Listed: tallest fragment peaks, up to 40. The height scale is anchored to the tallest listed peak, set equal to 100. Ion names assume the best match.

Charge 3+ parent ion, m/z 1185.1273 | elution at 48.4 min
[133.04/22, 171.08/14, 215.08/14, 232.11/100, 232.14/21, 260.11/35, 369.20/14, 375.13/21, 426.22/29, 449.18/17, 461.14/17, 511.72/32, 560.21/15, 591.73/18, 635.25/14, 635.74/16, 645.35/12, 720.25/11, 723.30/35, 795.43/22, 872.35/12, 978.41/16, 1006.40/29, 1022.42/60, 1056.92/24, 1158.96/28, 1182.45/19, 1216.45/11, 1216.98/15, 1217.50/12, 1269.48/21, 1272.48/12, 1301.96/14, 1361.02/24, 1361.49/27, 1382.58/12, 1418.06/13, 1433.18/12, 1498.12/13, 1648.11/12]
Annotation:
232.14  y2 +GR
369.20  y3 +H
426.22  y4 +G
723.30  y6 +C[Carbamidomethyl]H
1022.42  y9 +PSD
511.72  y9++
1182.45  y10 +C[Carbamidomethyl]
591.73  y10++
1269.48  y11 +S
635.25  y11++
1382.58  y12 +L
1006.40  y18++
1056.92  y19++ +T
1158.96  y21++ +GF
1361.02  y24++ +C[Carbamidomethyl]ED
260.11  b2 +C[Carbamidomethyl]V
375.13  b3 +D
560.21  b5 +GQ
720.25  b6 +C[Carbamidomethyl]
1272.48  y23-NH3++
133.04  a1
232.11  a2
461.14  DGQC[Carbamidomethyl] internal
Leading candidate: C[Carbamidomethyl]VDGQC[Carbamidomethyl]IC[Carbamidomethyl]EDGFTGPDC[Carbamidomethyl]AELSC[Carbamidomethyl]PSDC[Carbamidomethyl]HGHGR, 90%
PTMs: carbamidomethylation on C1, carbamidomethylation on C6, carbamidomethylation on C8, carbamidomethylation on C17, carbamidomethylation on C22 and carbamidomethylation on C26
Formula: C138H209N45O54S6
Explained intensity: 71%
Cleavages seen: 16 of 30
Source protein: Tenascin (Tnc, Q80YX1)
Position in protein: 511-541
Protein's organism: Mus musculus
Neutral mass: 3552.360 Da
Order not shown by the fragments: C1-V2, G4-Q5, C8-D10, G11-F12, G14-E19, P23-D25, C26-H27, G30-R31

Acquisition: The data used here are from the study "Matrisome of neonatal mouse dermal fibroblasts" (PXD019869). Source species: Mus musculus. The study compares the protein composition of extracellular matrices deposited in vitro by neonatal mouse dermal fibroblasts from wild-type, Spag17 heterozygous and Spag17 knockout mice. Cell-derived matrices were decellularized and analysed by label-free LC-MS/MS proteomics. Conditions of this sample: material: extracellular matrix deposited by neonatal dermal fibroblasts; genotype: wild type; extract: decellularized matrix, urea solubilized, deglycosylated, Lys-C/trypsin digest. Protease: trypsin. Recorded on LTQ Orbitrap Velos.